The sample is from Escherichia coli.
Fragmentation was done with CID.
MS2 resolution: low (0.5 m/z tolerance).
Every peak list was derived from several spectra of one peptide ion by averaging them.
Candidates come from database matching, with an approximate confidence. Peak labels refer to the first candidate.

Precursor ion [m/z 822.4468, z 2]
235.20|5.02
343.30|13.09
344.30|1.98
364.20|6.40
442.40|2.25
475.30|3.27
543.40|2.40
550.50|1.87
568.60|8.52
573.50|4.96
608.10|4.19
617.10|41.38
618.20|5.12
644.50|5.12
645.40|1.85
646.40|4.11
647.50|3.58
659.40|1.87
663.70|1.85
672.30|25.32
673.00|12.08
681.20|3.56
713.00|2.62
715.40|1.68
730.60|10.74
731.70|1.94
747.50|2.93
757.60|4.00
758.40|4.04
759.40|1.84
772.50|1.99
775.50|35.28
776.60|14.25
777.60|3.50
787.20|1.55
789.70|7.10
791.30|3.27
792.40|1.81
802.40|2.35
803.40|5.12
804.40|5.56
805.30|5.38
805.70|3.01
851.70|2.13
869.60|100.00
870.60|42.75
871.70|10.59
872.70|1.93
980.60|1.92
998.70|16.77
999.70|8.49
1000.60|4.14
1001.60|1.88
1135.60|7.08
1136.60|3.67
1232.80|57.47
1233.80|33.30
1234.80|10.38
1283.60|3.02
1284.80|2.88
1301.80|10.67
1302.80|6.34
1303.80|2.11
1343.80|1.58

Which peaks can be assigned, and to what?
y3 = 343.30; y4 = 442.40; y5 = 543.40; y6 = 644.50; y9 = 869.60; y10 = 998.70; y11 = 1135.60; y11 2+ = 568.60; y12 = 1232.80; y12 2+ = 617.10; y13 2+ = 681.20; y14 2+ = 730.60; b6 = 646.40; b7 = 775.50; b10 = 1000.60; b13 = 1301.80; y9-H2O = 851.70; y10-H2O = 980.60; b7-H2O = 757.60; b7-NH3 = 758.40; a7 = 747.50; y6 isotope = 645.40; b7-NH3 isotope = 759.40; b7 isotope = 776.60; y9 isotope = 870.60; y10 isotope = 999.70; b10 isotope = 1001.60; y11 isotope = 1136.60; y12 isotope = 1233.80; b13 isotope = 1302.80

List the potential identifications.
{"ALVQPHEPGATTVPAR": 0.99}

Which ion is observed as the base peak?
The m/z 869.60 peak is y9, meaning the last 9 residues (PGATTVPAR), charge 1+.

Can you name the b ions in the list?
b6, b7, b10 and b13.

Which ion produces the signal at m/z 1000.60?
The identity of the m/z 1000.60 peak is b10: the first 10 residues (ALVQPHEPGA), charge 1+.